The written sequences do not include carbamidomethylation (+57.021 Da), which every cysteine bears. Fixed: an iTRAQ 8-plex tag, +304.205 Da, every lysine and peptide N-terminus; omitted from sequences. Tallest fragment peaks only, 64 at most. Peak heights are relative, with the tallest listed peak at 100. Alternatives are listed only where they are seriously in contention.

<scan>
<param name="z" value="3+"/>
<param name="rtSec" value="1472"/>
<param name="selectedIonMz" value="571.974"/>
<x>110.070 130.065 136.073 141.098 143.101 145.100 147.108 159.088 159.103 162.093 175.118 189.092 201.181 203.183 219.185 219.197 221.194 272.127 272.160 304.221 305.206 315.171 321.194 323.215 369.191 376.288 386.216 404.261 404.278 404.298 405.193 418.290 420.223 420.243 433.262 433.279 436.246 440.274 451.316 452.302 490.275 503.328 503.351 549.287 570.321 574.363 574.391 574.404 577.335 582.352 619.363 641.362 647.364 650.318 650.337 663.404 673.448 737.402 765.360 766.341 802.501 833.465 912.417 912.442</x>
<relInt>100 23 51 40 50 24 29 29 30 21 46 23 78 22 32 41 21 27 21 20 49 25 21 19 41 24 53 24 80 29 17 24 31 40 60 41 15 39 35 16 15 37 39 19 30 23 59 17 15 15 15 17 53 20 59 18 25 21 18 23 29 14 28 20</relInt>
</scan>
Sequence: VVAVEFDTYPNR (very high, 99%)
Chemical formula: C71[13C]7H120N19[15N]O23
Theoretical neutral mass: 1712.9040 Da
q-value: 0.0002
Order not shown by the fragments: P10-N11
Fragment ions: {"b1": 404.278, "b3": 574.391, "y3": 386.216, "imm(Y)": 136.073, "y1": 175.118, "y3-NH3": 369.191, "b2": 503.351, "b5": 802.501, "y7": 912.417, "b4": 673.448, "a1": 376.288, "y5": 650.318, "y4": 549.287, "y6": 765.360}

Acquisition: In terms of species, the sample is from Arachis hypogaea. Sample conditions: run type: fraction series; material: shell; extract: high-pH reversed-phase peptide fraction; itraq channels: mixed treatment conditions. Proteins were digested with trypsin. Recorded on TripleTOF 5600.